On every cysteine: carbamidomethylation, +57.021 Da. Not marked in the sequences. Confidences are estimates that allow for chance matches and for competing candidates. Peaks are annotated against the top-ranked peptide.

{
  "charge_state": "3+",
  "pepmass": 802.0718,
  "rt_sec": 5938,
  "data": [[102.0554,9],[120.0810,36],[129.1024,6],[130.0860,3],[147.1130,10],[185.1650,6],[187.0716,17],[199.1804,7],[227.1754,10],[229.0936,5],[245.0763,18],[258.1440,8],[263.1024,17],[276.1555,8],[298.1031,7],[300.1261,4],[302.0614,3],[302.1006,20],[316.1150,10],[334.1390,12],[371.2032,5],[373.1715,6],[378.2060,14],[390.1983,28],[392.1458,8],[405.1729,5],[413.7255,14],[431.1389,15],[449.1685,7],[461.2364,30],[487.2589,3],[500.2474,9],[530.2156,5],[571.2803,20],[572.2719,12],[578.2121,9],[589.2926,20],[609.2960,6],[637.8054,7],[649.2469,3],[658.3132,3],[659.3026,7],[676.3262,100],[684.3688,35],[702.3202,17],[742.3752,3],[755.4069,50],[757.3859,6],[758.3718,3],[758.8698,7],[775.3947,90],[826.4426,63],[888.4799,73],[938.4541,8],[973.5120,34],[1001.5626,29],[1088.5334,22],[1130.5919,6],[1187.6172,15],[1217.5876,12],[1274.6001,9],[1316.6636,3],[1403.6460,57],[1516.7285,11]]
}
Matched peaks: Imm-E (102.0554); b2-NH3++ (120.0810); y1-H2O (129.1024); y1-NH3 (130.0860); y1 (147.1130); internal-EG (187.0716); internal-IL-CO (199.1804); internal-IL (227.1754); internal-DE (245.0763); y2-H2O (258.1440); internal-FD (263.1024); y2 (276.1555); internal-DEA-H2O (298.1031); internal-DEG (302.1006); internal-DEA (316.1150); internal-AFD (334.1390); b3 (371.2032); y3-NH3 (373.1715); b7++ (378.2060); y3 (390.1983); internal-FDE (392.1458); b8++ (413.7255); internal-DEGE (431.1389); internal-FDEG (449.1685); y4 (461.2364); b9++ (487.2589); b4 (500.2474); b5 (571.2803); y5-NH3 (572.2719); y5 (589.2926); b11++ (609.2960); b12++ (637.8054); y6-H2O (658.3132); y6-NH3 (659.3026); y6 (676.3262); b6 (684.3688); b13++ (702.3202); b7 (755.4069); y7-H2O (757.3859); y7-NH3 (758.3718); b14++ (758.8698); y7 (775.3947); b8 (826.4426); y8 (888.4799); b9 (973.5120); y9 (1001.5626); b10 (1088.5334); y11 (1187.6172); b11 (1217.5876); b12 (1274.6001); y12 (1316.6636); b13 (1403.6460); b14 (1516.7285)
Suggested sequence: RVDEALAAFDEGEILVSQANEK
How sure: high
Calculated mass: 2403.1918 Da
Mass error: +0.7 ppm
Cleavages seen: 19 of 21
Measured neutral mass: 2403.194 Da

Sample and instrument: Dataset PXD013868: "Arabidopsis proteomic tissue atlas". Species sampled: Arabidopsis thaliana. Recorded for this sample: strain: Columbia-0; genotype: wild type. Proteins were digested with trypsin. Spectra were acquired by HCD fragmentation; the instrument was Q Exactive HF.